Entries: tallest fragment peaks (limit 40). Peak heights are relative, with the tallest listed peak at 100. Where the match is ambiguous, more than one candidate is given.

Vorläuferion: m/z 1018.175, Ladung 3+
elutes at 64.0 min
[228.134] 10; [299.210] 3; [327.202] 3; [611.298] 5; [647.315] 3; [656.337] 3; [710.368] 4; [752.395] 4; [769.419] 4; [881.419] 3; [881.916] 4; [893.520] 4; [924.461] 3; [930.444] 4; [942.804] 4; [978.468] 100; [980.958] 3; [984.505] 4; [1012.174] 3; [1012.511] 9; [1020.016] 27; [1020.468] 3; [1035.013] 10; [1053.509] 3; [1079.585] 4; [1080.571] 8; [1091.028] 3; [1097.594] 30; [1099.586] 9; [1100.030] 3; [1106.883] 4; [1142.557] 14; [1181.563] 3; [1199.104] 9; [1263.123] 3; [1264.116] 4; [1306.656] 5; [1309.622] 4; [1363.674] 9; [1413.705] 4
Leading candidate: AGVVNSQLSQLPPHSIDQGAEDVVMAFSR
Estimated confidence: 0.99
Elemental formula: C131H210N38O44S
Intensity explained: 79%
Bond coverage: 15 of 28
Stretches of unproven order: A1-V3, S9-Q10, H14-D17, G19-A20, D22-V23, M25-R29
Matched peaks:
* 228.134 = b3
* 299.210 = a4
* 327.202 = b4
* 611.298 = y5
* 647.315 = PPHSID internal
* 656.337 = b7
* 710.368 = y6
* 752.395 = b8-17
* 769.419 = b8
* 881.419 = y16(2+)
* 881.916 = y16(2+)+i
* 924.461 = y8
* 978.468 = y18(2+)
* 984.505 = b10
* 1012.174 = precursor-18(3+)
* 1012.511 = precursor-17(3+)
* 1035.013 = y19(2+)
* 1053.509 = y9
* 1079.585 = b11-18
* 1080.571 = b11-17
* 1097.594 = b11
* 1142.557 = y21(2+)
* 1181.563 = y11
* 1199.104 = y22(2+)
* 1263.123 = y23(2+)
* 1306.656 = y24(2+)
* 1309.622 = y12
* 1363.674 = y25(2+)

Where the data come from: Sample origin: Homo sapiens. Frag. method: HCD.